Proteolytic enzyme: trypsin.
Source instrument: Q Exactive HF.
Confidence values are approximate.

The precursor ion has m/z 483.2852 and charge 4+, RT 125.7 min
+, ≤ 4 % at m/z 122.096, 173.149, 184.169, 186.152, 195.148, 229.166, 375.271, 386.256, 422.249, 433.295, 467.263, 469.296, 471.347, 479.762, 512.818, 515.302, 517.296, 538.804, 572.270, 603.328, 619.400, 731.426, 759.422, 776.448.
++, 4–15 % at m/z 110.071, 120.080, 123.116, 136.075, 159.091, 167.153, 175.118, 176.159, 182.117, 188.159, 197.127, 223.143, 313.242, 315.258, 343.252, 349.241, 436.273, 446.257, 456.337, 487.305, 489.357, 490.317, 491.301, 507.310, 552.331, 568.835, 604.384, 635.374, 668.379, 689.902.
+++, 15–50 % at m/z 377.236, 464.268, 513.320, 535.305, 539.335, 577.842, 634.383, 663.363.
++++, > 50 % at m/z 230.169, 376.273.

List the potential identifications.
1. [TMT6plex]-FSAQLEK[TMT6plex]EYK[TMT6plex] | very high, 99%

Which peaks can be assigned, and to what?
intact tag 230.169, y1+ 376.273, b3+ 535.305, b2+ 464.268, y6++ 634.383, b4+ 663.363, y4++ 513.320, y5++ 577.842, b1+ 377.236, y2+ 539.335, Y immonium 136.075, b2-H2O+ 446.257, F immonium 120.080, y3+ 668.379, a3+ 507.310, a1+ 349.241, internal-EK[TMT6plex] 487.305, a2+ 436.273, y5-H2O++ 568.835, y7-NH3++ 689.902, b3-H2O+ 517.296, b5-NH3+ 759.422, b5+ 776.448, internal-EK[TMT6plex]-H2O 469.296